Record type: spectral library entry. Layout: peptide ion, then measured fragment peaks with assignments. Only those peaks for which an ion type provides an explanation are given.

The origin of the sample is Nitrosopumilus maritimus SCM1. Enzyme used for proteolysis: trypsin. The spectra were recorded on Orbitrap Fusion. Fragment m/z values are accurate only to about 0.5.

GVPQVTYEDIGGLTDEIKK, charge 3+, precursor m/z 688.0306
[226.16]=492 [a3]
[275.25]=143 [y2]
[480.85]=245 [y9++]
[481.31]=168 [b5]
[632.45]=168 [y5]
[636.04]=781 [y17+++]
[733.48]=518 [y6]
[734.50]=141 [y6 13C]
[791.45]=207 [y14++]
[841.41]=318 [y15++]
[903.59]=372 [y8]
[904.57]=175 [y8 13C]
[953.49]=366 [y17++]
[960.57]=1000 [y9]
[961.61]=629 [y9 13C]
[1188.60]=174 [y11]
Posterior probability: 0.95